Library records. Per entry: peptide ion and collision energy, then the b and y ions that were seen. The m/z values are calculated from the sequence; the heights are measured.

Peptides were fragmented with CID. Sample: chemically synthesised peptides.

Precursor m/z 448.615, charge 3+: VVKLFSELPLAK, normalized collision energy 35
{147.113, 2} "y1";
{199.144, 9} "b2";
{214.647, 5} "y4²⁺";
{218.150, 1} "y2";
{271.189, 3} "y5²⁺";
{294.199, 2} "b5²⁺";
{327.239, 1} "b3";
{331.234, 2} "y3";
{337.715, 3} "b6²⁺";
{379.226, 6} "y7²⁺";
{402.237, 8} "b7²⁺";
{428.287, 40} "y4";
{440.323, 2} "b4";
{458.779, 4} "b8²⁺";
{541.371, 14} "y5";
{573.350, 100} "y10²⁺";
{587.392, 5} "b5";
{622.884, 39} "y11²⁺";
{670.413, 5} "y6";
{674.424, 2} "b6";
{757.445, 2} "y7";
{803.466, 11} "b7";
{916.550, 2} "b8"

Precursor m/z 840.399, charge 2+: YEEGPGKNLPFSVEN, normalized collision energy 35
{262.103, 5} "y2";
{293.113, 5} "b2";
{361.172, 3} "y3";
{422.156, 3} "b3";
{448.204, 6} "y4";
{479.177, 3} "b4";
{524.277, 1} "y9²⁺";
{543.267, 2} "b10²⁺";
{576.230, 1} "b5";
{595.272, 4} "y5";
{601.314, 5} "y11²⁺";
{616.801, 2} "b11²⁺";
{629.825, 8} "y12²⁺";
{633.251, 2} "b6";
{660.317, 5} "b12²⁺";
{692.325, 92} "y6";
{694.346, 28} "y13²⁺";
{709.851, 18} "b13²⁺";
{758.868, 3} "y14²⁺";
{761.346, 17} "b7";
{774.372, 83} "b14²⁺";
{805.409, 13} "y7";
{875.389, 7} "b8";
{919.452, 7} "y8";
{988.473, 100} "b9";
{1047.547, 4} "y9";
{1085.526, 4} "b10";
{1104.568, 2} "y10";
{1201.621, 9} "y11";
{1232.595, 23} "b11";
{1258.643, 13} "y12";
{1319.627, 11} "b12";
{1387.685, 2} "y13";
{1418.695, 27} "b13"

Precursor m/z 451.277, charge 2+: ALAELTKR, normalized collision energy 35
{175.119, 8} "y1";
{185.128, 24} "b2";
{256.166, 8} "b3";
{259.176, 3} "y4²⁺";
{303.214, 5} "y2";
{323.698, 6} "y5²⁺";
{359.216, 100} "y6²⁺";
{385.208, 14} "b4";
{404.262, 24} "y3";
{415.758, 33} "y7²⁺";
{498.292, 3} "b5";
{517.346, 36} "y4";
{599.340, 2} "b6";
{646.388, 31} "y5";
{717.425, 74} "y6"

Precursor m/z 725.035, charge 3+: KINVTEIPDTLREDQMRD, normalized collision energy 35
{421.186, 1} "y3";
{455.298, 4} "b4";
{505.779, 2} "b9²⁺";
{549.245, 15} "y4";
{556.345, 2} "b5";
{582.277, 52} "y9²⁺";
{639.791, 3} "y10²⁺";
{664.272, 2} "y5";
{685.388, 7} "b6";
{688.317, 18} "y11²⁺";
{744.859, 24} "y12²⁺";
{755.417, 2} "b13²⁺";
{793.315, 2} "y6";
{798.472, 8} "b7";
{809.380, 17} "y13²⁺";
{812.931, 18} "b14²⁺";
{859.904, 73} "y14²⁺";
{876.960, 2} "b15²⁺";
{909.439, 27} "y15²⁺";
{942.480, 2} "b16²⁺";
{949.416, 2} "y7";
{966.460, 100} "y16²⁺";
{1010.552, 11} "b9";
{1020.531, 1} "b17²⁺";
{1023.002, 59} "y17²⁺";
{1163.547, 2} "y9"

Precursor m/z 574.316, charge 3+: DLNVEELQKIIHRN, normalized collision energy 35
{213.614, 2} "y3²⁺";
{229.118, 9} "b2";
{289.162, 2} "y2";
{326.698, 2} "y5²⁺";
{343.161, 12} "b3";
{390.746, 3} "y6²⁺";
{426.221, 15} "y3";
{442.230, 6} "b4";
{454.775, 1} "y7²⁺";
{511.317, 6} "y8²⁺";
{535.280, 3} "b9²⁺";
{539.305, 20} "y4";
{591.822, 2} "b10²⁺";
{640.359, 89} "y10²⁺";
{648.364, 1} "b11²⁺";
{652.389, 5} "y5";
{689.894, 61} "y11²⁺";
{700.315, 2} "b6";
{716.893, 3} "b12²⁺";
{746.915, 100} "y12²⁺";
{794.944, 2} "b13²⁺";
{813.399, 2} "b7";
{941.457, 3} "b8";
{1069.552, 2} "b9";
{1182.636, 2} "b10"

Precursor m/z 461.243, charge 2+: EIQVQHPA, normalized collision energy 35
{187.108, 2} "y2";
{243.134, 1} "b2";
{324.167, 8} "y3";
{340.180, 5} "y6²⁺";
{371.193, 2} "b3";
{416.719, 7} "b7²⁺";
{452.225, 100} "y4";
{551.294, 14} "y5";
{679.352, 5} "y6"

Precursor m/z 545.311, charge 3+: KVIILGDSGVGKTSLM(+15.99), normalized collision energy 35
{166.053, 3} "y1";
{279.137, 3} "y2";
{326.670, 2} "y6²⁺";
{341.255, 3} "b3";
{376.205, 10} "y7²⁺";
{404.715, 7} "y8²⁺";
{413.755, 5} "b8²⁺";
{442.266, 17} "b9²⁺";
{448.231, 5} "y9²⁺";
{454.339, 10} "b4";
{467.217, 3} "y4";
{491.800, 37} "b10²⁺";
{505.745, 3} "y10²⁺";
{520.311, 8} "b11²⁺";
{534.255, 8} "y11²⁺";
{567.423, 7} "b5";
{584.358, 3} "b12²⁺";
{590.798, 5} "y12²⁺";
{595.312, 5} "y5";
{624.444, 3} "b6";
{634.882, 7} "b13²⁺";
{647.340, 5} "y13²⁺";
{652.333, 100} "y6";
{678.398, 19} "b14²⁺";
{734.940, 64} "b15²⁺";
{739.471, 5} "b7";
{751.402, 7} "y7";
{753.416, 5} "y15²⁺";
{808.423, 5} "y8";
{826.503, 5} "b8";
{883.525, 19} "b9"

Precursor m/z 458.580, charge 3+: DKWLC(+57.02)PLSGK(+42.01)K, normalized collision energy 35
{147.113, 1} "y1";
{231.140, 3} "y4²⁺";
{244.129, 3} "b2";
{272.150, 1} "b4²⁺";
{317.218, 7} "y2";
{336.208, 100} "y6²⁺";
{352.165, 77} "b5²⁺";
{374.240, 20} "y3";
{400.692, 15} "b6²⁺";
{416.223, 50} "y7²⁺";
{430.208, 14} "b3";
{472.765, 1} "y8²⁺";
{500.750, 18} "b8²⁺";
{543.293, 27} "b4";
{565.805, 7} "y9²⁺";
{574.356, 6} "y5";
{614.313, 4} "b10²⁺";
{671.409, 51} "y6";
{703.323, 43} "b5";
{800.376, 2} "b6"

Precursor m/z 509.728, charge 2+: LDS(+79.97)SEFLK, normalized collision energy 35
{147.113, 9} "y1";
{229.118, 71} "b2";
{260.197, 18} "y2";
{395.673, 3} "y6²⁺";
{396.117, 35} "b3";
{407.265, 44} "y3";
{453.186, 11} "y7²⁺";
{483.149, 4} "b4";
{536.308, 18} "y4";
{612.191, 7} "b5";
{623.340, 41} "y5";
{759.260, 4} "b6";
{790.338, 100} "y6";
{872.344, 8} "b7";
{905.365, 50} "y7"